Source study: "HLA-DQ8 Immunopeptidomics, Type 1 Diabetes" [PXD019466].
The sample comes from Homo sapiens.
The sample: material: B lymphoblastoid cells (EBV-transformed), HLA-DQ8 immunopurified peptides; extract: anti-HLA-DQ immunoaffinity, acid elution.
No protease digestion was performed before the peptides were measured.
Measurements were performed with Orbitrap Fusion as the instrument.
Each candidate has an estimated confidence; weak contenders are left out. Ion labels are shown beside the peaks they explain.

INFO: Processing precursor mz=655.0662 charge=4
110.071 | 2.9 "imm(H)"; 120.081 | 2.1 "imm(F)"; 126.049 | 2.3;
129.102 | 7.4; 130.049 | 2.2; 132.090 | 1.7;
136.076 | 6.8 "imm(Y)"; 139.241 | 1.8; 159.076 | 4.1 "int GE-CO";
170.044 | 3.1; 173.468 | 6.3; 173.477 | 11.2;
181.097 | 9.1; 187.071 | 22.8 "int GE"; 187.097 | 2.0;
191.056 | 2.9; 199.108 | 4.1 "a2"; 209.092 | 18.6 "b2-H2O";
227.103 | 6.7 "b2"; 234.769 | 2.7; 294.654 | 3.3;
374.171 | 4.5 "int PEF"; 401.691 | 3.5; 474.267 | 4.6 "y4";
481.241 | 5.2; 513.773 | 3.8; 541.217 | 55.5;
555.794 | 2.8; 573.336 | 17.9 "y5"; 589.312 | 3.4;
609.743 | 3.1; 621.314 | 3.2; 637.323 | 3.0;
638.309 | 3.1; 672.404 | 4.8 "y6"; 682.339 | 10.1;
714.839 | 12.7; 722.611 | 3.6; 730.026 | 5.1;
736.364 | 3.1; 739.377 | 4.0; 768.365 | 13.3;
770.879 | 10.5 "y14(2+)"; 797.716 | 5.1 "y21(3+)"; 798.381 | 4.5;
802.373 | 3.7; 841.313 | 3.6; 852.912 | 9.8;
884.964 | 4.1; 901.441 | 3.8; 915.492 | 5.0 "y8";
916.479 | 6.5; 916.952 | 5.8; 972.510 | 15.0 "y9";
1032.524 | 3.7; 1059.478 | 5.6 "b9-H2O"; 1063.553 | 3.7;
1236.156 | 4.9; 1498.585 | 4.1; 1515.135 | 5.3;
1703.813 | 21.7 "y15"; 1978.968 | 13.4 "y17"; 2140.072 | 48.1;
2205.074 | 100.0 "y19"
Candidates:
1) EPGEPEFKYIGNM(+15.99)HGNEVVGREL, high
Modifications: oxidation on M13
Formula: C114H173N31O38S
Theoretical neutral mass: 2616.2279 Da
Precursor mass error: +3.0 ppm
Bonds covered: 10 of 22
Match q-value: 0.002
Precursor neutral mass: 2616.236 Da